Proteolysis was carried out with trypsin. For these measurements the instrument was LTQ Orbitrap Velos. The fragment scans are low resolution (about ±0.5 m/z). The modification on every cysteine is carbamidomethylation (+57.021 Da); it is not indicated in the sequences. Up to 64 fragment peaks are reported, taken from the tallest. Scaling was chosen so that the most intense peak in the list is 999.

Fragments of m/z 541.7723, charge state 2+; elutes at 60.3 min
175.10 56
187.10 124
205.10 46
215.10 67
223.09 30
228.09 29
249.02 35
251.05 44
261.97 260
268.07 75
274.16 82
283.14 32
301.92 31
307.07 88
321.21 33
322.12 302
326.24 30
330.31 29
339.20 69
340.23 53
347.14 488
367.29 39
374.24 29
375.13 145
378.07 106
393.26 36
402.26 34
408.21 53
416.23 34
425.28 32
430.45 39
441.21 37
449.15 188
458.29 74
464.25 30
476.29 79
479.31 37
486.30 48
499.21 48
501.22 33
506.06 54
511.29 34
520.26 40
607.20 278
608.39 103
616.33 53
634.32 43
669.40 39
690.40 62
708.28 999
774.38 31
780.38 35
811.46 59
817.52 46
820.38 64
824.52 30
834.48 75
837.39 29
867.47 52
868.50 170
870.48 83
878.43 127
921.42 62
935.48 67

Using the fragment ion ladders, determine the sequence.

The precursor has m/z 541.7723 and charge 2+, which gives a neutral mass of 1081.530 Da.

The y ions, taken from the C-terminus, build up from water plus a proton (19.018):
y2 307.07: +288.05 = a gap that could be C(+57.02) + K/Q
y3 378.07: +71.00 = A
y4 449.15: +71.08 = A
y5 520.26: +71.11 = A
y6 607.20: +86.94 = S
y7 708.28: +101.08 = T
y9 878.43: +170.15 = a gap that could be A + V, or G + L/I
y10 935.48: +57.05 = G
From the last y ion to the intact peptide (MH+): 147.06 = F

Beginning at a proton (1.007), read the b ions from the N-terminus:
b2 205.10: +204.09 = a gap that could be F + G, or G + M(+15.99)
b3 261.97: +56.87 = G
b4 375.13: +113.16 = L/I
b5 476.29: +101.16 = T
b7 634.32: +158.03 = a gap that could be A + S, or G + T

Partial sequence: FGGLTSAAA[gap 288.05]. L = Leu or Ile.

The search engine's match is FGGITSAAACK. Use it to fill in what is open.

288.05 = C(cam)K (calculated 288.126)
Calculated mass 1081.523 Da; observed 1081.530 Da.

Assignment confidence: 0.99
Assigned peaks: {"b2-H2O": 187.10, "b2": 205.10, "b3": 261.97, "y2": 307.07, "a4": 347.14, "b4": 375.13, "y3": 378.07, "y4": 449.15, "b5": 476.29, "y5": 520.26, "y6": 607.20, "y6 isotope": 608.39, "b7-H2O": 616.33, "b7": 634.32, "y7": 708.28, "y9": 878.43, "y10": 935.48}